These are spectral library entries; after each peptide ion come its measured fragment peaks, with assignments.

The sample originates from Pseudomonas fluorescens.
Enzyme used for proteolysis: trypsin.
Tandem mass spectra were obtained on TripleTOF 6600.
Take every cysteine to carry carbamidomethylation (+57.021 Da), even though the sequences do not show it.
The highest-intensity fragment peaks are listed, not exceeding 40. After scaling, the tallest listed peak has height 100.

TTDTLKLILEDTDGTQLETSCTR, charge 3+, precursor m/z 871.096
86.097 9 Imm-L/I
175.115 3
436.203 5 y3
514.251 3 b5-H2O
523.229 15 y4
532.260 3 b5
624.276 46 y5
735.311 5 y6-H2O
753.321 85 y6
755.443 3
773.439 14 b7
800.406 3 b15-H2O 2+
865.432 3 parent-NH3 3+
866.405 100 y7
886.523 35 b8
929.992 3 b17 2+
930.482 5
977.447 5 y8-NH3
994.462 48 y8
999.601 19 b9
1019.513 3
1069.520 3
1095.530 8
1128.653 14 b10
1135.505 3 y10-NH3
1152.528 15 y10
1205.583 4
1243.679 13 b11
1267.555 9 y11
1344.738 5 b12
1368.597 3 y12
1459.757 10 b13
1516.764 3 b14
1616.817 4
1727.846 4 b16-H2O
1742.890 7
1745.878 22 b16
2009.049 8
2352.209 3
2593.279 12
Est. probability: 0.99